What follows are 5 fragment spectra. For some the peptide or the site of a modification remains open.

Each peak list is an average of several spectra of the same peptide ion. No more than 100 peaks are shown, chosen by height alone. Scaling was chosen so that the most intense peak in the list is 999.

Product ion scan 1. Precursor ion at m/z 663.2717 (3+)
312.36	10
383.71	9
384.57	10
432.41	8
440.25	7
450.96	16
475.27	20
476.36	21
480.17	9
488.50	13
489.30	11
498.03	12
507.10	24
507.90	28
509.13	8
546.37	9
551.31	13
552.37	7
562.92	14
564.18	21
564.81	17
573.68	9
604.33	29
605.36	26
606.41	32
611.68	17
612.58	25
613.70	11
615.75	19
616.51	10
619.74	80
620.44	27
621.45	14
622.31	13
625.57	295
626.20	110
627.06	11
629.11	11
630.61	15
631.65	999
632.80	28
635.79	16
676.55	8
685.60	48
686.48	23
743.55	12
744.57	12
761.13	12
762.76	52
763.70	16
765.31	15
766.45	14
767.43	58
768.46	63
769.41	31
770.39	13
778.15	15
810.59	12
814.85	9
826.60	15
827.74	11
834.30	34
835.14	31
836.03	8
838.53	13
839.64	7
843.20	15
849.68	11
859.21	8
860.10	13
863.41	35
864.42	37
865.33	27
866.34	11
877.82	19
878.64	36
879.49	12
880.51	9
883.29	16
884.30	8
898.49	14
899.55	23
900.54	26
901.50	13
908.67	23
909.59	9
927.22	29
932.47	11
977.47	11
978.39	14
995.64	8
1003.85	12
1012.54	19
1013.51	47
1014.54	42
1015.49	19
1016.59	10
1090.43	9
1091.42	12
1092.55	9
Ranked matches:
1) HS[Phospho]LSDNEINMYEYHR	0.60
2) HSLS[Phospho]DNEINMYEYHR	0.30
The peaks do not settle the modification site.
Peak annotations (top candidate):
m/z 475.27: y(3)+
m/z 604.33: y(4)+
m/z 767.43: y(5)+
m/z 620.44: b(5)+
m/z 863.41: b(7)+
m/z 621.45: b(5)+ M+1

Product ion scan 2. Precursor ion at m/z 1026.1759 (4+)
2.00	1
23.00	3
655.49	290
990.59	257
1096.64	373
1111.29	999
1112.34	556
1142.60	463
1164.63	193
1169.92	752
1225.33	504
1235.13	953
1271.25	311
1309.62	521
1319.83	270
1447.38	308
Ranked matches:
1) YVDMNDPIYDS[Phospho]EIEDENC[Carbamidomethyl]FYTVVNAEEIEYSQK	0.40
2) YVDMNDPIY[Phospho]DSEIEDENC[Carbamidomethyl]FYTVVNAEEIEYSQK	0.05
The peaks do not settle the modification site.
Peak annotations (top candidate):
m/z 1096.64: y(9)+
m/z 1309.62: y(11)+
m/z 655.49: y(11)++
m/z 990.59: y(16)++
m/z 1169.92: y(19)++
m/z 1111.29: b(9)+
m/z 1447.38: y(24)-H3PO4++
m/z 1112.34: b(9)+ M+1

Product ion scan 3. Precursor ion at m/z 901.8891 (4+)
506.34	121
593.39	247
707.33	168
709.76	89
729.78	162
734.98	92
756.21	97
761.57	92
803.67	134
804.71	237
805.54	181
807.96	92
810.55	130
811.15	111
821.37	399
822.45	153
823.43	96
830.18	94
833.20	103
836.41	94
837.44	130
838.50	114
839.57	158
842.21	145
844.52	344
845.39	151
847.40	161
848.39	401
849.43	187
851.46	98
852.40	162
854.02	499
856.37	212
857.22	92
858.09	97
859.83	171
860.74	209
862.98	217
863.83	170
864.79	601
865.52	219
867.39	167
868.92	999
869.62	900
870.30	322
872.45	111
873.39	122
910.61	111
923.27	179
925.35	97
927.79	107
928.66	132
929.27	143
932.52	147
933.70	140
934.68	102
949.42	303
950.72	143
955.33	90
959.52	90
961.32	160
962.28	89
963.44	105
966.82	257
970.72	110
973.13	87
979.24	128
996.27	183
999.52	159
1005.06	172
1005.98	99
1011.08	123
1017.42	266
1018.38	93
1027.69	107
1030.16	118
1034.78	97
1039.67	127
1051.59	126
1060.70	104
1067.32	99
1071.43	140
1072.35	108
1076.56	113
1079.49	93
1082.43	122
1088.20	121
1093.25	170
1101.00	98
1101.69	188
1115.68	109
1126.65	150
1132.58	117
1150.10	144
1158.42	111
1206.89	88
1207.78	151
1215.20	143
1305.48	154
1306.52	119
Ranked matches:
1) DNYYYEKVDDIKKENDS[Phospho]VNNEQNNSSGNTK	0.98
Peak annotations:
m/z 506.34: y(5)+
m/z 593.39: y(6)+
m/z 707.33: y(7)+
m/z 821.37: y(8)+
m/z 949.42: y(9)+
m/z 844.52: y(15)++
m/z 1030.16: y(18)++
m/z 848.39: b(6)+
m/z 1305.48: b(10)+
m/z 1150.10: b(18)++
m/z 822.45: y(8)+ M+1
m/z 849.43: b(6)+ M+1

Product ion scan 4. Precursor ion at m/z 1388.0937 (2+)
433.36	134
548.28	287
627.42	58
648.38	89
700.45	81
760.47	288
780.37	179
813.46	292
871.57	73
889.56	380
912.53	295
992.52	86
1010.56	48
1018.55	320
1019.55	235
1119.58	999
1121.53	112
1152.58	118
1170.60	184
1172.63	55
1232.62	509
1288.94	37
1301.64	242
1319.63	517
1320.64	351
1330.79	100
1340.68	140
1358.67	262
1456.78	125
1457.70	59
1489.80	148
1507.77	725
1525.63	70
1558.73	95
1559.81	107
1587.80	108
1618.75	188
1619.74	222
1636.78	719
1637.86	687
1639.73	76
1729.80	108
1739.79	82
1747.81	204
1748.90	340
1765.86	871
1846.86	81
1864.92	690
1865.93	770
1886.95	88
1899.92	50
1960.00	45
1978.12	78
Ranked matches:
1) EGS[Phospho]VSEEIVEEMGSLTEEIVDEER	0.50
2) EGSVS[Phospho]EEIVEEMGSLTEEIVDEER	0.50
The peaks do not settle the modification site.
Peak annotations (top candidate):
m/z 433.36: y(3)+
m/z 548.28: y(4)+
m/z 760.47: y(6)+
m/z 889.56: y(7)+
m/z 1018.55: y(8)+
m/z 1119.58: y(9)+
m/z 1232.62: y(10)+
m/z 1319.63: y(11)+
m/z 1507.77: y(13)+
m/z 1636.78: y(14)+
m/z 1765.86: y(15)+
m/z 1864.92: y(16)+
m/z 1978.12: y(17)+
m/z 1010.56: b(9)+
m/z 1456.78: b(13)+
m/z 1886.95: b(17)+
m/z 871.57: y(7)-H2O+
m/z 1489.80: y(13)-H2O+
m/z 1618.75: y(14)-H2O+
m/z 1619.74: y(14)-NH3+
m/z 1747.81: y(15)-H2O+
m/z 1846.86: y(16)-H2O+
m/z 1960.00: y(17)-H2O+
m/z 700.45: b(7)-H3PO4+
m/z 780.37: b(7)-H2O+
m/z 813.46: b(8)-H3PO4+
m/z 912.53: b(9)-H3PO4+
m/z 992.52: b(9)-H2O+
m/z 1121.53: b(10)-H2O+
m/z 1170.60: b(11)-H3PO4+
m/z 1525.63: b(14)-H2O+
m/z 1558.73: b(15)-H3PO4+
m/z 1639.73: b(15)-NH3+
m/z 1739.79: b(16)-H2O+
m/z 1729.80: a(16)+
m/z 1301.64: b(12)-H3PO4+ or y(11)-H2O+
m/z 1358.67: b(13)-H3PO4+ or y(12)-H2O+
m/z 1019.55: y(8)+ M+1
m/z 1320.64: y(11)+ M+1
m/z 1457.70: b(13)+ M+1
m/z 1559.81: b(15)-H3PO4+ M+1
m/z 1637.86: y(14)+ M+1
m/z 1865.93: y(16)+ M+1

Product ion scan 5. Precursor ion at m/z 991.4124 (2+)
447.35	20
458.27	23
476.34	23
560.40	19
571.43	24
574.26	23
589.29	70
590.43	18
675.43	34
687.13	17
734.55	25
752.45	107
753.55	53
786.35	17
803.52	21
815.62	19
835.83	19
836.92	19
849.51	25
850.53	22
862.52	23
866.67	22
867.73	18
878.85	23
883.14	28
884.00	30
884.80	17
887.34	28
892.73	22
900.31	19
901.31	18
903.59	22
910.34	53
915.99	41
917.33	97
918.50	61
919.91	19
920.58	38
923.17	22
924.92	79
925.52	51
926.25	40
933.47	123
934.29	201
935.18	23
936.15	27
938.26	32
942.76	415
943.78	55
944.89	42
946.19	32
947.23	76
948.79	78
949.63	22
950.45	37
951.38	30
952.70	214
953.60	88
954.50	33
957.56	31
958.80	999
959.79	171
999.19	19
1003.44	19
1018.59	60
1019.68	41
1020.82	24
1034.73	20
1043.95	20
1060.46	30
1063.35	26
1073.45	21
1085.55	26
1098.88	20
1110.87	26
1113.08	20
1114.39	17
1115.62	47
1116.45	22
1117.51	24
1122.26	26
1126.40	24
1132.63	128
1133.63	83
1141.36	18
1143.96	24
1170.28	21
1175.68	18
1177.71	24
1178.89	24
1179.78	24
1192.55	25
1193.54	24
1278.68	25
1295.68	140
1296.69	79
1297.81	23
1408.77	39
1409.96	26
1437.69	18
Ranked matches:
1) S[Phospho]GSFDLYNTNQDIEGNK	0.60
2) SGS[Phospho]FDLYNTNQDIEGNK	0.40
The peaks do not settle the modification site.
Peak annotations (top candidate):
m/z 447.35: y(4)+
m/z 560.40: y(5)+
m/z 675.43: y(6)+
m/z 803.52: y(7)+
m/z 917.33: y(8)+
m/z 1018.59: y(9)+
m/z 1132.63: y(10)+
m/z 1295.68: y(11)+
m/z 1408.77: y(12)+
m/z 574.26: b(5)+
m/z 1115.62: y(10)-NH3+
m/z 1278.68: y(11)-NH3+
m/z 476.34: b(5)-H3PO4+
m/z 589.29: b(6)-H3PO4+
m/z 752.45: b(7)-H3PO4+
m/z 1437.69: b(13)-H3PO4+
m/z 942.76: precursor-H3PO4++
m/z 590.43: b(6)-H3PO4+ M+1
m/z 753.55: b(7)-H3PO4+ M+1
m/z 918.50: y(8)+ M+1
m/z 1019.68: y(9)+ M+1
m/z 1116.45: y(10)-NH3+ M+1
m/z 1133.63: y(10)+ M+1
m/z 1296.69: y(11)+ M+1
m/z 1409.96: y(12)+ M+1

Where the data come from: The sample was obtained from Plasmodium falciparum. The method of fragmentation was CID. Expect fragment mass errors of up to 0.5 m/z.